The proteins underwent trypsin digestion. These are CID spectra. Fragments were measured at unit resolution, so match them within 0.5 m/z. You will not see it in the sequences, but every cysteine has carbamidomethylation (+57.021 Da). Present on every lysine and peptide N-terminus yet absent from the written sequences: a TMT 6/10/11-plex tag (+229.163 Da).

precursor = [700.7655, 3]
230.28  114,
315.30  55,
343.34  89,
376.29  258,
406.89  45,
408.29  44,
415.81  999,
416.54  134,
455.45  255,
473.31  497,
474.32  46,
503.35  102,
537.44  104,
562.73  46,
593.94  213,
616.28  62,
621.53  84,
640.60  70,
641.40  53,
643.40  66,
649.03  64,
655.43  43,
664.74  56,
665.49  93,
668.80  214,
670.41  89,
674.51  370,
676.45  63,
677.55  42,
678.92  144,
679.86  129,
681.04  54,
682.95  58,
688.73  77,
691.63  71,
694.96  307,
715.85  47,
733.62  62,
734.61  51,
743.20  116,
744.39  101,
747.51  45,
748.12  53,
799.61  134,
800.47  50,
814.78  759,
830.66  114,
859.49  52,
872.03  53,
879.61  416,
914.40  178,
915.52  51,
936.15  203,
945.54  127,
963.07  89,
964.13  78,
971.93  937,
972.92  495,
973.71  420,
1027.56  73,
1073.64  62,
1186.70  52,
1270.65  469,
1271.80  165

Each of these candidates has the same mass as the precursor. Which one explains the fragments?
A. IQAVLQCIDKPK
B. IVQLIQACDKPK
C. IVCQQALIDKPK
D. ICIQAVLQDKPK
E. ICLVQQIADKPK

Option D: ICIQAVLQDKPK. How many b and y ions does each candidate match? 10 for A, 9 for B, 10 for C, 22 for D and 15 for E.

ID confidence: near certain
Ion assignments:
a1: 315.30
b1: 343.34
y1: 376.29
y3 2+: 415.81
y2: 473.31
y2 isotope: 474.32
b2: 503.35
y5 2+: 537.44
y6 2+: 593.94
b3: 616.28
y7 2+: 643.40
y8-NH3 2+ or y8-H2O 2+: 670.41
y8 2+: 678.92
p-H2O 3+: 694.96
y9 2+: 743.20
y10 2+: 799.61
b10 2+: 814.78
y3: 830.66
y11 2+: 879.61
b6: 914.40
b6 isotope: 915.52
y4: 945.54
b7: 1027.56
y5: 1073.64
y6: 1186.70
b9: 1270.65
b9 isotope: 1271.80